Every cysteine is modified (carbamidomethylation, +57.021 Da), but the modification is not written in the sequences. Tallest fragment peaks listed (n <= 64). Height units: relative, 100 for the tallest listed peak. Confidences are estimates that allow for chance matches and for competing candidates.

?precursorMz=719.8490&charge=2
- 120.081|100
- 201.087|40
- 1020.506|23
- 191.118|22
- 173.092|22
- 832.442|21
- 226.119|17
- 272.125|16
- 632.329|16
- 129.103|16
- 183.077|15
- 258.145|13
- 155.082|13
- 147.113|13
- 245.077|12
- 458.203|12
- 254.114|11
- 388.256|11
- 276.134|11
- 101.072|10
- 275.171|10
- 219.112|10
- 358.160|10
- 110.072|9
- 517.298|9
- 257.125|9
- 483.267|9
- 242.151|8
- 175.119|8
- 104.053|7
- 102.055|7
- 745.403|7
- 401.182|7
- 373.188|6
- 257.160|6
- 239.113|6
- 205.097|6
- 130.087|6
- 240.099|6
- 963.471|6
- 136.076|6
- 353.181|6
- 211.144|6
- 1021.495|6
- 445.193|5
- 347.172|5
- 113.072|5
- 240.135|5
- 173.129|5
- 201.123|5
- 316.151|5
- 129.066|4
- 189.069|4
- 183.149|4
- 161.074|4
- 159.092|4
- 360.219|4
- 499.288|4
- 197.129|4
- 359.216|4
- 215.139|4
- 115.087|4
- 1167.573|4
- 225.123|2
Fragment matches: [(147.11, "y1 +K"), (275.17, "y2 +Q"), (388.26, "y3 +L"), (517.30, "y4 +E"), (632.33, "y5 +D"), (745.40, "y6 +I"), (832.44, "y7 +S"), (1020.51, "y9 +GM"), (1167.57, "y10 +F"), (201.09, "b2 +EA"), (272.13, "b3 +A"), (129.10, "y1-H2O"), (130.09, "y1-NH3"), (257.16, "y2-H2O"), (258.15, "y2-NH3"), (499.29, "y4-H2O"), (183.08, "b2-H2O"), (254.11, "b3-H2O"), (401.18, "b4-H2O"), (458.20, "b5-H2O"), (102.06, "a1"), (173.09, "a2"), (161.07, "internal-GM-CO"), (173.13, "internal-SI-CO"), (189.07, "internal-GM"), (191.12, "internal-AF-CO"), (201.12, "internal-SI"), (205.10, "internal-FG"), (219.11, "internal-AF"), (242.15, "internal-LQ"), (245.08, "internal-DE"), (276.13, "internal-AFG"), (316.15, "internal-SID"), (347.17, "internal-AAFG"), (358.16, "internal-IDE"), (445.19, "internal-SIDE"), (101.07, "immonium Q"), (104.05, "immonium M"), (120.08, "immonium F")]
Leading candidate: EAAFGMSIDELQK
Confidence in the match: secure, 99%
Formula: C62H99N15O22S; Calculated monoisotopic mass: 1437.6810 Da; Precursor error: +1.7 ppm; Cleavages seen: 10 of 12; From protein: Uncharacterized protein (NCU02888, Q7SHL6); Protein's organism: Neurospora crassa; Measured neutral mass: 1437.683 Da

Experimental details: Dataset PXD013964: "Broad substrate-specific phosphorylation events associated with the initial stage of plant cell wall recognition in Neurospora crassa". Taxon: Neurospora crassa. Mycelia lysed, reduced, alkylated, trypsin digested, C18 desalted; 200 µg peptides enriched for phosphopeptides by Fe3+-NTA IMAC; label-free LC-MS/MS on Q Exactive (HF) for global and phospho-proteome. Conditions of this sample: strain: FGSC 2489; genotype: wild type; medium: Vogel's salts, pre-grown on 2% sucrose; treatment: D-galacturonic acid + L-rhamnose; dose: 1 mM each; time: 2 minute. Protein cleavage by trypsin.